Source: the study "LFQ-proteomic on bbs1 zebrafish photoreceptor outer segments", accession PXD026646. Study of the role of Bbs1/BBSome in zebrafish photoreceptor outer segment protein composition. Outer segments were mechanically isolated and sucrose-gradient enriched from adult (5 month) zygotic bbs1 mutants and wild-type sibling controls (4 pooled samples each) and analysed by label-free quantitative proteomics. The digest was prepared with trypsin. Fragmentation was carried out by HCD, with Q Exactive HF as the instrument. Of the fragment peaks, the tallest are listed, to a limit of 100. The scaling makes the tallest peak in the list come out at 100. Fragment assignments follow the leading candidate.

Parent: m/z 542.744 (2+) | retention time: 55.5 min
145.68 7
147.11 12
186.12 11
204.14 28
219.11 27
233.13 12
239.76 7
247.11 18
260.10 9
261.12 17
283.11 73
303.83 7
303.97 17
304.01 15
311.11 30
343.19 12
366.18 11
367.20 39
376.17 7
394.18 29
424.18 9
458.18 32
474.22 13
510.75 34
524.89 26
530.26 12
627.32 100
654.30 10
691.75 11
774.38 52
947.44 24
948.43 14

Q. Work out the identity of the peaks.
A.
mz,ion
627.32,y5
283.11,a2
774.38,y6
367.20,y3
458.18,b3
311.11,b2
394.18,b3-CH4SO
204.14,y2
247.11,b2-CH4SO
261.12,internal PY
233.13,internal PY-CO
147.11,y1
530.26,y4
186.12,y2-H2O

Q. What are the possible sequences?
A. M[Oxidation]YFPYYGK
Posterior probability: 99%

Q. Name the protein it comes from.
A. Sodium/potassium-transporting ATPase subunit beta (atp1b3a, Q8QHI1), residues 213 to 220.